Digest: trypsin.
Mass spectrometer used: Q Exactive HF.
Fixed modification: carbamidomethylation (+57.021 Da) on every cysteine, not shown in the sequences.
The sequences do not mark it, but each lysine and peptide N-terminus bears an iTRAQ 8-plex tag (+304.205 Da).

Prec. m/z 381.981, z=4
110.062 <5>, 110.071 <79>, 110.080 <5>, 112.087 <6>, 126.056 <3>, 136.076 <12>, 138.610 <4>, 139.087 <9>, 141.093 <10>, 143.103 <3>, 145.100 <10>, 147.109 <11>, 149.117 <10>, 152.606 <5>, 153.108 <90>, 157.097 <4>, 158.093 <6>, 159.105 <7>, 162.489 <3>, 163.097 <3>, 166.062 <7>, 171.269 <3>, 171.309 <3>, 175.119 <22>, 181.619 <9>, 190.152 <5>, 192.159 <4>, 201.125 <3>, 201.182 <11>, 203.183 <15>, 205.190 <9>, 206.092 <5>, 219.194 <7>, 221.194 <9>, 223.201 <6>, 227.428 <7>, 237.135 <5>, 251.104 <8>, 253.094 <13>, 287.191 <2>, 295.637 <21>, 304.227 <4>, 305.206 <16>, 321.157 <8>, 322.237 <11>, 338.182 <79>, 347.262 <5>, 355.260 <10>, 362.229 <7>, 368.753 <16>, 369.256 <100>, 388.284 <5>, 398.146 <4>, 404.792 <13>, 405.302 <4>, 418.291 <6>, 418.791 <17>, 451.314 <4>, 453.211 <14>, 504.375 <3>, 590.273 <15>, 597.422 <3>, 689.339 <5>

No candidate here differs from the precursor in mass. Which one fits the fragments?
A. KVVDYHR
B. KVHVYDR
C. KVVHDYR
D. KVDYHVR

Select C (KVVHDYR).

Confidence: very strong, 99%
Marked peaks:
- imm(H), 110.071
- imm(R-NH3), 112.087
- imm(Y), 136.076
- y1-NH3, 158.093
- y1, 175.119
- VH internal, 237.135
- HD internal, 253.094
- y4²⁺, 295.637
- y2-NH3, 321.157
- y2, 338.182
- b1²⁺, 369.256
- b2²⁺, 418.791
- y3, 453.211
- y4, 590.273
- y5, 689.339